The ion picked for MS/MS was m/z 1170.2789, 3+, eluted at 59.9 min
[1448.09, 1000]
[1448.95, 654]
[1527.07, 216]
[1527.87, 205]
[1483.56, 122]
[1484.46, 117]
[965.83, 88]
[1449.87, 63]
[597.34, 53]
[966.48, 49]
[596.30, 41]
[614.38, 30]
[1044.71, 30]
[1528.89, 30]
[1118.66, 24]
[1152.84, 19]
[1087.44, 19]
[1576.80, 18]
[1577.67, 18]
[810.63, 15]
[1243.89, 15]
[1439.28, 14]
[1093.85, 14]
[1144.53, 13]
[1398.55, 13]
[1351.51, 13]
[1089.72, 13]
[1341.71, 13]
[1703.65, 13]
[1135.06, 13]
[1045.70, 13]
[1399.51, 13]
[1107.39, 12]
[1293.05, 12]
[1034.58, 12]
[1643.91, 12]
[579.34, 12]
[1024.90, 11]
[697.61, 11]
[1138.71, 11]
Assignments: none
Top candidate: no reliable match
Precursor neutral mass: 3507.815 Da

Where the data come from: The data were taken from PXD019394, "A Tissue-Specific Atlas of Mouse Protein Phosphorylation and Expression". The sample derives from Mus musculus. Part of a tissue atlas of mouse protein expression and phosphorylation across nine tissues. These runs hold brain protein expression profiled by GeLC-MS, with 12 gel slices, and testis phosphoproteome profiled by SCX fractionation and IMAC enrichment, with 12 fractions each injected twice. Enzymatic digestion was performed using trypsin. Spectra were acquired by CID fragmentation; the instrument was LTQ Orbitrap. The fragment scans are low resolution (about ±0.5 m/z).